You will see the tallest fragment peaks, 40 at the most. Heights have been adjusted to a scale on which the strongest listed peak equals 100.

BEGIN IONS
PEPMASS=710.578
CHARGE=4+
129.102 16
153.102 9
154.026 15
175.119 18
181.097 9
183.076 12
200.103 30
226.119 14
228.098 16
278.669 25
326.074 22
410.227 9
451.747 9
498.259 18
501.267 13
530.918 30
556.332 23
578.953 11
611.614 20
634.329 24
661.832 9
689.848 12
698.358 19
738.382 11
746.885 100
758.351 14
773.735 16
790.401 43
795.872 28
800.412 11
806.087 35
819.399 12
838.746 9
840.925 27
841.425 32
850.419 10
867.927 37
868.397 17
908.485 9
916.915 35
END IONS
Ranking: unidentified
Observed mass: 2838.283 Da

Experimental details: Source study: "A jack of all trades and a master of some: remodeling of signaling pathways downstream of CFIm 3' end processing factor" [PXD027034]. Sample species: Homo sapiens. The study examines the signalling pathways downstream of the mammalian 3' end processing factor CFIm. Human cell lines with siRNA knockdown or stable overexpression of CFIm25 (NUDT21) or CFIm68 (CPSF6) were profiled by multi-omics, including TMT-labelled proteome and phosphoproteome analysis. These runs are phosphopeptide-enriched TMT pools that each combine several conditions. Sample conditions: material: cultured cells (cell line). Data acquired on Q Exactive HF.